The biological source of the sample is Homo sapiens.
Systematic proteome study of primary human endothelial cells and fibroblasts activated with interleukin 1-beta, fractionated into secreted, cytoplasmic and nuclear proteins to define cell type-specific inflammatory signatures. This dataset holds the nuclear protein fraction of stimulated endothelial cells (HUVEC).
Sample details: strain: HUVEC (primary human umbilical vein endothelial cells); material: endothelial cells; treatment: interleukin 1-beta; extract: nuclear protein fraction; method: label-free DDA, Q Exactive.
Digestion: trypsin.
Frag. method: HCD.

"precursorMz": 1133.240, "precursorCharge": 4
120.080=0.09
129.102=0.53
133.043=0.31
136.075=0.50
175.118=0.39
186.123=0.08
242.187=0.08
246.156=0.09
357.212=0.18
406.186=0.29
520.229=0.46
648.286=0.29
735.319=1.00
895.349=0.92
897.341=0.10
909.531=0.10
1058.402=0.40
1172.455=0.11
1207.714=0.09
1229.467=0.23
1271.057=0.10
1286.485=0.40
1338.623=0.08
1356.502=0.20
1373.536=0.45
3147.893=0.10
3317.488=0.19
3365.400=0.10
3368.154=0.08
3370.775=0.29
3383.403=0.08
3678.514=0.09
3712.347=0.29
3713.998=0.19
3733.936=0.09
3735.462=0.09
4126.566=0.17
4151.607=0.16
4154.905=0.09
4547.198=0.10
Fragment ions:
175.118,y1
246.156,y2
406.186,y3
520.229,y4
648.286,y5
735.319,y6
895.349,y7
1058.402,y8
1172.455,y9
1229.467,y10
1286.485,y11
1373.536,y12
242.187,b2
357.212,b3
909.531,b8
1207.714,b11
1356.502,y12-NH3
120.080,F immonium
133.043,C(cam) immonium
136.075,Y immonium
Proposed sequence: LKDPVKVEGLQFC[Carbamidomethyl]ENC[Carbamidomethyl]C[Carbamidomethyl]QYGNVDEC[Carbamidomethyl]LSGGNYC[Carbamidomethyl]SQNC[Carbamidomethyl]AR via the M+1 peak (prob. 55%) or LKDPVKVEGLQFC[Carbamidomethyl]EN[Deamidated]C[Carbamidomethyl]C[Carbamidomethyl]QYGNVDEC[Carbamidomethyl]LSGGNYC[Carbamidomethyl]SQNC[Carbamidomethyl]AR (prob. 10%) or LKDPVKVEGLQFC[Carbamidomethyl]ENC[Carbamidomethyl]C[Carbamidomethyl]QYGN[Deamidated]VDEC[Carbamidomethyl]LSGGNYC[Carbamidomethyl]SQNC[Carbamidomethyl]AR (prob. 10%) or LKDPVKVEGLQFC[Carbamidomethyl]ENC[Carbamidomethyl]C[Carbamidomethyl]Q[Deamidated]YGNVDEC[Carbamidomethyl]LSGGNYC[Carbamidomethyl]SQNC[Carbamidomethyl]AR (prob. 5%)
Protein: Lethal(3)malignant brain tumor-like protein 3 (L3MBTL3, Q96JM7)
Organism: Homo sapiens
Neutral mass: 4528.931 Da (M+1 peak)